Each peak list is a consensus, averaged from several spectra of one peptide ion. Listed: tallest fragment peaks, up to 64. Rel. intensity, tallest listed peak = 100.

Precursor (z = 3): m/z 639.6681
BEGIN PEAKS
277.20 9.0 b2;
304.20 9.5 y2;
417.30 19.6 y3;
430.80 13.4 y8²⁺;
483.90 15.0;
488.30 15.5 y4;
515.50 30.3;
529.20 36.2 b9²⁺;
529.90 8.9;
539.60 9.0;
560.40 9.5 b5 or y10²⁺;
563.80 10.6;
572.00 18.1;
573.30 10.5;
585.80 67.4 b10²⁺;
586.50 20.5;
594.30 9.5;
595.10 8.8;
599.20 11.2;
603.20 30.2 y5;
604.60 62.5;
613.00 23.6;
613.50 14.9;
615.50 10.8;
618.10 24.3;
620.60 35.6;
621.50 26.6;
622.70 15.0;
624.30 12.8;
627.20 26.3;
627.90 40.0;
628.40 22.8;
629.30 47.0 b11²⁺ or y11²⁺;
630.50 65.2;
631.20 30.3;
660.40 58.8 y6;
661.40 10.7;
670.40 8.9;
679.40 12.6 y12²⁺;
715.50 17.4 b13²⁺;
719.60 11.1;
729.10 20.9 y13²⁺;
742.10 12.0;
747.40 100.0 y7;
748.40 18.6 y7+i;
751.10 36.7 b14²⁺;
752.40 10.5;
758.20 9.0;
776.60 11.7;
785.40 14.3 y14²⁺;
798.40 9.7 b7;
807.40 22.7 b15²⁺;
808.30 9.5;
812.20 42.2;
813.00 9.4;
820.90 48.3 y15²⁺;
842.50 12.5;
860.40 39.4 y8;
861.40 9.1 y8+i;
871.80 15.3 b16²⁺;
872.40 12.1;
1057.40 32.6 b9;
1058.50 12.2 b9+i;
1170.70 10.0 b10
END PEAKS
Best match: IYALVTHC[Carbamidomethyl]VLSGDAIER - 0.99
PTMs: carbamidomethylation on C8
Theoretical neutral mass: 1915.9826 Da
Share of listed intensity explained: 50%
From protein: Ribose-phosphate pyrophosphokinase 5 (SPBC3D6.06c, P87171)
Order not fixed by the main ion series: I1-Y2, T6-H7, C8-V9

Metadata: Organism of origin: Schizosaccharomyces pombe. The peptide ions were fragmented by CID. Fragments were measured at unit resolution, so match them within 0.5 m/z.